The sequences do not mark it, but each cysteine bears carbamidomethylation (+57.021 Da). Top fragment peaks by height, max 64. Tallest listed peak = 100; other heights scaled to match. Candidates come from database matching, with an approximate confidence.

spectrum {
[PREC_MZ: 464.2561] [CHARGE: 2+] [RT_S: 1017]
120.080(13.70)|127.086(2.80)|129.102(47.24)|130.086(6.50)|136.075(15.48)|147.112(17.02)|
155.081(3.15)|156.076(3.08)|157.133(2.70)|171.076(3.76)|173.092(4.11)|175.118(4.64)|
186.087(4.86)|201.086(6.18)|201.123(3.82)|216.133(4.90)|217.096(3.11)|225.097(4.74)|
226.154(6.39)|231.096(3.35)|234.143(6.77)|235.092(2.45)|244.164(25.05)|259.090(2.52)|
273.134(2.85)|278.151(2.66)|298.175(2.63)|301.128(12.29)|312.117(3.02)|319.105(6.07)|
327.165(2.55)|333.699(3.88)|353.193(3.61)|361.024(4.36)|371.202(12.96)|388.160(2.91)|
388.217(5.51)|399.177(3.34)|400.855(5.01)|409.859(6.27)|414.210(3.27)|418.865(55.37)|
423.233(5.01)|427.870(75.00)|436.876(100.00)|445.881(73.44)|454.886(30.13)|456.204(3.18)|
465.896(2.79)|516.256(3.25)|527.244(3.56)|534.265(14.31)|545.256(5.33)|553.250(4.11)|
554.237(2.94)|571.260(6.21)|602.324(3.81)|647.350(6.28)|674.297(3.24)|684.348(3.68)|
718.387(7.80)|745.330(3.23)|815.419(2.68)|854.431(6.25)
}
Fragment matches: 120.080 -> immonium F | 129.102 -> y1-H2O | 130.086 -> y1-NH3 | 147.112 -> y1 | 226.154 -> y2-H2O | 244.164 -> y2 | 333.699 -> y6++ | 399.177 -> b3 | 553.250 -> b5-H2O | 554.237 -> b5-NH3 | 571.260 -> b5 | 684.348 -> b6
Match: FNHTAIPK, high, 90%
Elemental formula: C43H66N12O11
Calculated monoisotopic mass: 926.4974 Da
Mass error: +0.3 ppm
Backbone bonds with an ion: 5 of 7
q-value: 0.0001
Protein match: Myozenin-3 (Myoz3, Q8R4E4)
Taxon: Mus musculus
Order taken from the database: F1-N2, T4-A5

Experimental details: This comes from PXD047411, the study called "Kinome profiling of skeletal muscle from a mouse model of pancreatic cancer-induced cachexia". Species sampled: Mus musculus. Sample conditions: strain: C57BL/6J; material: quadriceps muscle; extract: multiplexed kinase inhibitor bead enrichment. Proteins were digested with trypsin. Spectra from Q Exactive HF, fragmentation method HCD.